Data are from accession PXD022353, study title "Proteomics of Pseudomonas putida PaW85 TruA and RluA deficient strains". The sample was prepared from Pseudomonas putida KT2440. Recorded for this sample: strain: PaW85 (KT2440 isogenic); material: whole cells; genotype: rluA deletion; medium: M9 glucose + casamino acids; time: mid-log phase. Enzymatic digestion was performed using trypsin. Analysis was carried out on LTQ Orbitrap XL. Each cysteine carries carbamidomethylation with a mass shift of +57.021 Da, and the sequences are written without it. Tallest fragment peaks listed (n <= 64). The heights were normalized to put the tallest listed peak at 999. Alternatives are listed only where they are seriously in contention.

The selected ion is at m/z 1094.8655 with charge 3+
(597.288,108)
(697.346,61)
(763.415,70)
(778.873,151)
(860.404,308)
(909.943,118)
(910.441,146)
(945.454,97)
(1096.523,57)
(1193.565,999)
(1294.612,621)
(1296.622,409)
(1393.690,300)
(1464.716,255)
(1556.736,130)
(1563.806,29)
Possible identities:
1) SSYGVLRPFSSDPYYVAVTPDESFALDATK (90%)
Elemental formula: C150H220N34O49
Calculated mass: 3281.5768 Da
Taxon: Pseudomonas putida
Neutral mass: 3281.575 Da
Explained peaks: 597.288 y11^2+ | 697.346 b13^2+ | 763.415 b7 | 778.873 b14^2+ | 860.404 b15^2+ | 909.943 b16^2+ | 910.441 b16^2+ isotope | 945.454 b17^2+ | 1096.523 y10 | 1193.565 y11 | 1294.612 y12 | 1296.622 b12 | 1393.690 b13 | 1464.716 y14 | 1556.736 b14 | 1563.806 y15